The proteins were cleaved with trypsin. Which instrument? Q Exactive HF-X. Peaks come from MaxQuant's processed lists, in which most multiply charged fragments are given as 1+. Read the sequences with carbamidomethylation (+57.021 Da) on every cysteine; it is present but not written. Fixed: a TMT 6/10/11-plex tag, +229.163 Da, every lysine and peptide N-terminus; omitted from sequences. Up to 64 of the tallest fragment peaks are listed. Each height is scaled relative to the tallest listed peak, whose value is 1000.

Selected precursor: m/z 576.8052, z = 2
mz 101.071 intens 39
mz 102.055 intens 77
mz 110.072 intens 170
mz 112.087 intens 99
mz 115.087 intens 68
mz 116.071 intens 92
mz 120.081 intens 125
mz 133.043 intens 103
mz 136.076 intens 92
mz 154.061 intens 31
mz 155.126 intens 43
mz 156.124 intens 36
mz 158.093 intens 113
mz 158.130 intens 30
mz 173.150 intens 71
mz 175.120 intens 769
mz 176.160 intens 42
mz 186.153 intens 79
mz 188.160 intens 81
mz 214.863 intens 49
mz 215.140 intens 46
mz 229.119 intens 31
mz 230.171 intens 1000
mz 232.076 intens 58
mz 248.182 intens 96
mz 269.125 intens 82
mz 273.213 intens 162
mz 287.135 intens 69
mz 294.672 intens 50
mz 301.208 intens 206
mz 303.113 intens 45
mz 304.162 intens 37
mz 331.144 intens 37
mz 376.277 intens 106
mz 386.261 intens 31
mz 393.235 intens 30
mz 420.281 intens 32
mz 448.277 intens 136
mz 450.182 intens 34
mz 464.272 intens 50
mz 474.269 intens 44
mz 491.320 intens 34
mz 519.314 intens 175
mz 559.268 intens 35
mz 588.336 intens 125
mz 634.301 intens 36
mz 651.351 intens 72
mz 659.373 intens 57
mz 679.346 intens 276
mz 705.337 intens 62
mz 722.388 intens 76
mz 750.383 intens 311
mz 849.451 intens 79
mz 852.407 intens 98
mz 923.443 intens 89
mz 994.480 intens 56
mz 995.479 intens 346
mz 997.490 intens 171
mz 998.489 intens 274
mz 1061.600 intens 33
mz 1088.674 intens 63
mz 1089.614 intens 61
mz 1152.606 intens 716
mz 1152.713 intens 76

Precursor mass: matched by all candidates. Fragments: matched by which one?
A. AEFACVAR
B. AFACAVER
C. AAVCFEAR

Answer: B

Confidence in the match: near certain
Assignments: 230.17 -> tag ion, 175.12 -> y1, 1152.61 -> p, 750.38 -> b5, 679.35 -> b4, 301.21 -> b1, 519.31 -> b3, 273.21 -> a1, 448.28 -> b2, 120.08 -> F immonium, 158.09 -> y1-17, 133.04 -> C(cam) immonium, 112.09 -> R-17 immonium, 852.41 -> y7, 849.45 -> b6, 102.06 -> E immonium, 722.39 -> a5, 651.35 -> a4, 287.14 -> y2-17, 705.34 -> y6, 303.11 -> ACA internal, 474.27 -> y4, 304.16 -> y2, 331.14 -> CAV internal, 634.30 -> y5, 491.32 -> a3, 450.18 -> FACA internal, 420.28 -> a2